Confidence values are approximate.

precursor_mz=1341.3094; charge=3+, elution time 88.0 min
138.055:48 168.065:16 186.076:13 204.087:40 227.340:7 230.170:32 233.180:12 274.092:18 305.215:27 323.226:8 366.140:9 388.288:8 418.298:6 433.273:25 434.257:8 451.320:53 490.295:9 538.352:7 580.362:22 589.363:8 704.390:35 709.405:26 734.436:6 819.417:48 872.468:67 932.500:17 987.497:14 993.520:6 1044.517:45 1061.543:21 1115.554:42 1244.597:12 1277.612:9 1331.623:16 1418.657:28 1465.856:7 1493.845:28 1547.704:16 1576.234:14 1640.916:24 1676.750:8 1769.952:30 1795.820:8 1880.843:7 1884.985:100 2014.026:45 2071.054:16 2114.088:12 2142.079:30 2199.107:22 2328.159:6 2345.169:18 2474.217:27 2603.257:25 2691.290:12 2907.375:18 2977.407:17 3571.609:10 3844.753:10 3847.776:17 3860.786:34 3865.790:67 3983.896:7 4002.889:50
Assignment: [+304.2071]-QGVDDIEK[+304.2071]FEDEGAGFEESSEAGDYEEK[+304.2071], 99%
Share of listed intensity explained: 62%
Source protein: Microtubule-associated protein 1B (Map1b, P15205)
Protein positions: 911-938
Stretches of unproven order: none
Fragment ions:
138.055 48 ?
168.065 16 ?
186.076 13 ?
204.087 40 ?
227.340 7 ?
230.170 32 ?
233.180 12 ?
274.092 18 ?
305.215 27 whole tag
323.226 8 ?
366.140 9 ?
388.288 8 ?
418.298 6 ?
433.273 25 b1+
434.257 8 ?
451.320 53 y1+
490.295 9 b2+
538.352 7 ?
580.362 22 y2+
589.363 8 b3+
704.390 35 b4+
709.405 26 y3+
734.436 6 ?
819.417 48 b5+
872.468 67 y4+
932.500 17 b6+
987.497 14 y5+
993.520 6 ?
1044.517 45 y6+
1061.543 21 b7+
1115.554 42 y7+
1244.597 12 y8+
1277.612 9 ?
1331.623 16 y9+
1418.657 28 y10+
1465.856 7 a8+
1493.845 28 b8+
1547.704 16 y11+
1576.234 14 ?
1640.916 24 b9+
1676.750 8 y12+
1769.952 30 b10+
1795.820 8 ?
1880.843 7 y14+
1884.985 100 b11+
2014.026 45 b12+
2071.054 16 b13+
2114.088 12 a14+
2142.079 30 b14+
2199.107 22 b15+
2328.159 6 b16-H2O+
2345.169 18 ?
2474.217 27 ?
2603.257 25 ?
2691.290 12 b19+
2907.375 18 b21+
2977.407 17 ?
3571.609 10 b27+
3844.753 10 ?
3847.776 17 ?
3860.786 34 ?
3865.790 67 ?
3983.896 7 ?
4002.889 50 ?

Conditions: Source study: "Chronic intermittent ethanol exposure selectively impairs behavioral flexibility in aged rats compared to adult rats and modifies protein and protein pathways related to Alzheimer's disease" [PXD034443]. The analysed material came from Rattus norvegicus. Digestion enzyme: trypsin. MS used: Q Exactive HF.